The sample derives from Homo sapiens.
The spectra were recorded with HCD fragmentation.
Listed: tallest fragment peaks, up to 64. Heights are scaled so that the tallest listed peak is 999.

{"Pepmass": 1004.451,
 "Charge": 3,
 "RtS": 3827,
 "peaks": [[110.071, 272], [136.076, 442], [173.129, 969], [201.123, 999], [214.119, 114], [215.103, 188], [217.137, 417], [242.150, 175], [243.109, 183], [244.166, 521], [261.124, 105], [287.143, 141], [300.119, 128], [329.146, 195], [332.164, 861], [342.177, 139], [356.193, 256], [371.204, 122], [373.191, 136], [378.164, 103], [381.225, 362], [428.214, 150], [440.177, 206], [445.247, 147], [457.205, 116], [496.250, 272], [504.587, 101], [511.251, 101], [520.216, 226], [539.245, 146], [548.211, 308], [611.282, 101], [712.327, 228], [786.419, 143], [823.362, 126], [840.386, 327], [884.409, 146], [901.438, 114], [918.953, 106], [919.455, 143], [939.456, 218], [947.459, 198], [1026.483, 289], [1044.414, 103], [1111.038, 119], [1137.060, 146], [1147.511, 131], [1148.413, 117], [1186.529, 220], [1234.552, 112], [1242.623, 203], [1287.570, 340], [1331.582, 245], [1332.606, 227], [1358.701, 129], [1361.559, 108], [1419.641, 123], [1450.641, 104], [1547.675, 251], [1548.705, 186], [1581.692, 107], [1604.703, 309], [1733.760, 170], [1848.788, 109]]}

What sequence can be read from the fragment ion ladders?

The precursor appears at m/z 1004.451 with charge 3+; its neutral mass is 3010.331 Da.

y ions: C-terminus first, starting mass water plus a proton (19.018):
y2 244.166: +225.148 = a gap that could be K + P
y3 381.225: +137.059 = H
y4 496.250: +115.025 = maybe D
y5 611.282: +115.032 = D
y6 712.327: +101.045 = T
y7 840.386: +128.059 = Q
y8 939.456: +99.070 = V
y9 1026.483: +87.027 = S
y10 1186.529: +160.046 = C(+57.02)
y11 1287.570: +101.041 = T
y12 1450.641: +163.071 = Y
y13 1547.675: +97.034 = P
y14 1604.703: +57.028 = G
y15 1733.760: +129.057 = E
y16 1848.788: +115.028 = D
Intact peptide (MH+) less the final y ion: 1162.55 = a stretch of undetermined residues

With a proton (1.007) as the starting point, the b ladder from the N-terminus reads:
b2 201.123: +200.116 = a gap that could be L/I + S, or T + V
b3 332.164: +131.041 = M
b4 445.247: +113.083 = L/I
b? 786.419: +341.172 = a stretch of undetermined residues
b? 901.438: +115.019 = D

From b 901.438, y 1848.788 and the neutral mass: 262.12 = a gap that could be V + Y

Result: [200.116 Da]ML[341.172 Da]D[262.12 Da]DEGPYTC(cam)SVQTD[115.025 Da]H[225.148 Da], incomplete where a mass is shown. L stands for leucine or isoleucine, which have the same mass.

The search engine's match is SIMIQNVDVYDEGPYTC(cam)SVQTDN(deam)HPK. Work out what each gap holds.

- SI: calculated 200.116, observed 200.116
- QNV: calculated 341.170, observed 341.172
- VY: calculated 262.132, observed 262.12
- N(deam): calculated 115.027, observed 115.025
- PK: calculated 225.148, observed 225.148
The whole peptide comes to 3010.332 Da, against 3010.331 measured.

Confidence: very high, 99%
Annotation:
244.17: y2
381.23: y3
496.25: y4
611.28: y5
712.33: y6
840.39: y7
939.46: y8
1026.48: y9
1186.53: y10
1287.57: y11
1450.64: y12
1547.68: y13
1604.70: y14
1733.76: y15
1848.79: y16
201.12: b2
332.16: b3
445.25: b4
786.42: b7
901.44: b8
823.36: y7-NH3
1331.58: y23-H2O(2+)
884.41: b8-NH3
173.13: a2
214.12: int NV
215.10: int VD
242.15: int IQ
243.11: int QN
261.12: int PY
329.15: int NVD
342.18: int QNV
356.19: int IQN
373.19: int MIQ
378.16: int DVY
428.21: int NVDV
457.21: int QNVD
110.07: immonium H
136.08: immonium Y